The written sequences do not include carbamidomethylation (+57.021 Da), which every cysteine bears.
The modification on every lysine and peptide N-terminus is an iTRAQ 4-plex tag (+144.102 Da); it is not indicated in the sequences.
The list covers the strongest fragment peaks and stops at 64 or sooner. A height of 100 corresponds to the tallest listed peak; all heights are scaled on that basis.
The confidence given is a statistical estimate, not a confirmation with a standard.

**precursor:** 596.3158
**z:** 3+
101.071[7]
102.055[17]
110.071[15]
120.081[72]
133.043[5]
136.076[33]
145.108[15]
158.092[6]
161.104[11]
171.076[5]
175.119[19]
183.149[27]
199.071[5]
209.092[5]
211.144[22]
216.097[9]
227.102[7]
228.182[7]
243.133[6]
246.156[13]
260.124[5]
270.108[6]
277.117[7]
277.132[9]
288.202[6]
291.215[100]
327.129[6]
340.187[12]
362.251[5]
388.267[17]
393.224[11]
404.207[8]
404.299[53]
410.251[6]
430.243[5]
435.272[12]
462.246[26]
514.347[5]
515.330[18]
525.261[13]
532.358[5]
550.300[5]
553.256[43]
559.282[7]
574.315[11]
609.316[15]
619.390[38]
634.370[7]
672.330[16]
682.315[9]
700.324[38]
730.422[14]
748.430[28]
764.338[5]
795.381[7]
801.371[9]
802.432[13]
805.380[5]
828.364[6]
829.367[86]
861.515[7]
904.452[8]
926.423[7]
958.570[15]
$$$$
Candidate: TFCFEPLESQIK
Confidence: 99%
Bonds covered: 11 of 11 | Source protein: Ubiquitin-like modifier-activating enzyme 6 (Uba6, Q8C7R4) | Species: Mus musculus | Observed mass: 1785.926 Da | Stretches of unproven order: none
Fragment annotation:
101.071: immonium Q
102.055: immonium E
120.081: immonium F
133.043: immonium C(cam)
145.108: whole tag
183.149: internal-PL-CO
209.092: internal-EP-H2O
211.144: internal-PL
216.097: internal-SQ
227.102: internal-EP
243.133: internal-LE
246.156: b1
277.117: internal-FE
291.215: y1
340.187: internal-EPL
393.224: b2
404.299: y2
514.347: y3-H2O
515.330: y3-NH3
525.261: a3
532.358: y3
553.256: b3
619.390: y4
672.330: a4
682.315: b4-H2O
700.324: b4
730.422: y5-H2O
748.430: y5
801.371: a5
829.367: b5
861.515: y6
926.423: b6
958.570: y7

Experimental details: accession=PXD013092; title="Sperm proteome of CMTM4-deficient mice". Derived from Mus musculus. The sample: material: sperm; itraq mix: Cmtm4 knockout and wild type. The protease used was trypsin. Measurements were performed with Q Exactive as the instrument.